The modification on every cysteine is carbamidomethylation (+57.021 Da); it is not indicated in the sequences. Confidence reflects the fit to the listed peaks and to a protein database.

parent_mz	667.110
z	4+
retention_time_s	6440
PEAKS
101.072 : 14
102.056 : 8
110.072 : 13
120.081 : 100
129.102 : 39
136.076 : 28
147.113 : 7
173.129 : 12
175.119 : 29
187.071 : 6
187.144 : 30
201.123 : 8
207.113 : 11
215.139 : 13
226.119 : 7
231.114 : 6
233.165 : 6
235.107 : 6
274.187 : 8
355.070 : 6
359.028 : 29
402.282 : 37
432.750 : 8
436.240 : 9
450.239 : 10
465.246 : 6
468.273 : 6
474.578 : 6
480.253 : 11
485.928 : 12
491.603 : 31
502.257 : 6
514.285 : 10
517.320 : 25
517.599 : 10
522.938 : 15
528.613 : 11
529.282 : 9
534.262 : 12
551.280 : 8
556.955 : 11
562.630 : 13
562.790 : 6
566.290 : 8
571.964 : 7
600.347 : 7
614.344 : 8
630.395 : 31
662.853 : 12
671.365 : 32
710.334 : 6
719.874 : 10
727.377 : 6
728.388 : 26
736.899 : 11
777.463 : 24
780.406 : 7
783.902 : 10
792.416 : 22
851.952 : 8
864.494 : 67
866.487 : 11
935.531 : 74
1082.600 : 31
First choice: SREREQIKSLNNQFASFIDKVR - very strong, 99%
Mods: none | Formula: C115H189N37O36 | Bond coverage: 14 of 21 | Protein: Keratin, type II cytoskeletal 1 (KRT1, P04264) | Location: 178-199 | Protein's organism: Homo sapiens
Peak assignments:
- 175.119: y_1
- 274.187: y_2
- 402.282: y_3
- 630.395: y_5
- 777.463: y_6
- 864.494: y_7
- 432.750: y_7²⁺
- 935.531: y_8
- 468.273: y_8²⁺
- 1082.600: y_9
- 662.853: y_11²⁺
- 719.874: y_12²⁺
- 480.253: y_12³⁺
- 529.282: b_4
- 450.239: b_7²⁺
- 514.285: b_8²⁺
- 614.344: b_10²⁺
- 671.365: b_11²⁺
- 728.388: b_12²⁺
- 485.928: b_12³⁺
- 792.416: b_13²⁺
- 528.613: b_13³⁺
- 783.902: b_13-NH3²⁺
- 173.129: internal-SL-CO
- 201.123: internal-SL
- 207.113: internal-SF-CO
- 235.107: internal-SF
- 101.072: immonium Q
- 102.056: immonium E
- 120.081: immonium F

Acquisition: The biological source of the sample is Homo sapiens. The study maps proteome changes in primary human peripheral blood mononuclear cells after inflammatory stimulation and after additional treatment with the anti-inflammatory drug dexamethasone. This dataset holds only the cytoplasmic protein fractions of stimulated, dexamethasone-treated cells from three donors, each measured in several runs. Conditions of this sample: material: peripheral blood mononuclear cells; treatment: inflammatory stimulation plus dexamethasone; extract: cytoplasmic proteins. The digest was prepared with trypsin. Ions fragmented via HCD.